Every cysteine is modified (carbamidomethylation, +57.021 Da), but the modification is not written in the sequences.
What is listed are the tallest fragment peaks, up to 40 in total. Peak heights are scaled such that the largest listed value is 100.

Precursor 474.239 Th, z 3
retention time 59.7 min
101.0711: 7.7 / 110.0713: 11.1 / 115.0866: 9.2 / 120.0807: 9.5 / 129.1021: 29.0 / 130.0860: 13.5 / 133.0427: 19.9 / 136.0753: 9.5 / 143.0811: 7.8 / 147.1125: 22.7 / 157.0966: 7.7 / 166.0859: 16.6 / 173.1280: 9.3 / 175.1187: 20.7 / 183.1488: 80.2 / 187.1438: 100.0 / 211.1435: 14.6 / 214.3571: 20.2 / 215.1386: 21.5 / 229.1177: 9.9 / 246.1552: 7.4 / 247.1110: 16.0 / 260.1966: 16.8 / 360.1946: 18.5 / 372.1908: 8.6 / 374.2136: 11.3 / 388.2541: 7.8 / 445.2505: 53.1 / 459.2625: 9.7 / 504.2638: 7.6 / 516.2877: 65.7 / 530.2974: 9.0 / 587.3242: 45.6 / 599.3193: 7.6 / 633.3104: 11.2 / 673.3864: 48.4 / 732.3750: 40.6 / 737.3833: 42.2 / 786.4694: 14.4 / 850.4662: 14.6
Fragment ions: imm. Q = 101.0711, imm. C(cam) = 133.0427, y1 = 175.1187, y2 = 246.1552, b2 = 247.1110, b3 = 360.1946, y3 = 374.2136, y4 = 445.2505, b4 = 459.2625, y5 = 516.2877, b5 = 530.2974, y6 = 587.3242, b6-H2O = 599.3193
Peptide call: VM[Oxidation]IVASGCAAAQAR - 50% or VM[Oxidation]LVASGCAAAQAR - 50%

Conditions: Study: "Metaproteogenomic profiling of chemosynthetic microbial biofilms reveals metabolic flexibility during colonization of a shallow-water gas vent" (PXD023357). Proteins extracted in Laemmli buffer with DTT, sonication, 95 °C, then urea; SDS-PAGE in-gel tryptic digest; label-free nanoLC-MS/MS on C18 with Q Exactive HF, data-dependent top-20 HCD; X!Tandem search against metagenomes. Sample conditions: organism: microbial mat metagenome (Epsilon- and Gammaproteobacteria); material: filamentous microbial biofilm; setting: shallow-water marine gas vent, about 3 m depth; extract: total protein, Laemmli buffer and urea, in-gel trypsin digest; method: label-free nanoLC-MS/MS, C18, Q Exactive HF, data-dependent acquisition. The digestion used trypsin.